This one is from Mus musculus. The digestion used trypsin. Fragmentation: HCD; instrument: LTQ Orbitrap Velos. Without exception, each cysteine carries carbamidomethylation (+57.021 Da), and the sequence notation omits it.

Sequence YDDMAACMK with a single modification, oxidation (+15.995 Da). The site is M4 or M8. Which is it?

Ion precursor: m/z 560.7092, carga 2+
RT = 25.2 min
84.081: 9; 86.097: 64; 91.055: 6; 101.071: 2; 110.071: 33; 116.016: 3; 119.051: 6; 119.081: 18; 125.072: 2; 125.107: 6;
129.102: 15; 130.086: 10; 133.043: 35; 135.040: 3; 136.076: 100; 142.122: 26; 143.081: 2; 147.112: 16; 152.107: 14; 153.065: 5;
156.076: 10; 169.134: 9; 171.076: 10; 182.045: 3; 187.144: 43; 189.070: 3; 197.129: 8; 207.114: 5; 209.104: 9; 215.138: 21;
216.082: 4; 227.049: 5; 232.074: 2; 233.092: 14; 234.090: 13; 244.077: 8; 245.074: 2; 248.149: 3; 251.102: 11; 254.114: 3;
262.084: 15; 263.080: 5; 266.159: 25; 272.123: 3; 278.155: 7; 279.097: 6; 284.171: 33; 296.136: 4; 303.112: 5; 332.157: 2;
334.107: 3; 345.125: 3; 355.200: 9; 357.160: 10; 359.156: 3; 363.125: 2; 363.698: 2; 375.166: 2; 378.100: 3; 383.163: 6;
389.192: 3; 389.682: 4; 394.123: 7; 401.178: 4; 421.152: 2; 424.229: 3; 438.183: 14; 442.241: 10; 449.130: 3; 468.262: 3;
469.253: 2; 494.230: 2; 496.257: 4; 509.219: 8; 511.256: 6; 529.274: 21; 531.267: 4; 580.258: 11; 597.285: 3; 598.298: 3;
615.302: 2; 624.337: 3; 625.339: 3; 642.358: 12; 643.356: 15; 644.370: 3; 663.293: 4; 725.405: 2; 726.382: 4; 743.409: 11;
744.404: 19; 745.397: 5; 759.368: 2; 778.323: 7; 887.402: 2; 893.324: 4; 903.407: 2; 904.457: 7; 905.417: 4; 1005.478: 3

Placement on M4 fits y3 at 438.183, y4 at 509.219 and y5 at 580.258; placement on M8 does not. site: M4 | peptide: YDDM(+15.99)AACMK.

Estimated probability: 0.99
Peak labels:
m/z 84.081: immonium K-NH3
m/z 129.102: y1-H2O
m/z 130.086: y1-NH3
m/z 133.043: immonium C(cam)
m/z 136.076: immonium Y
m/z 147.112: y1
m/z 251.102: a2
m/z 278.155: y2
m/z 279.097: b2
m/z 303.112: internal AAC
m/z 334.107: internal DM(+15.99)A
m/z 394.123: b3
m/z 421.152: y3-NH3
m/z 438.183: y3
m/z 449.130: internal DDM(+15.99)A
m/z 509.219: y4
m/z 580.258: y5
m/z 663.293: y6-CH4SO
m/z 778.323: y7-CH4SO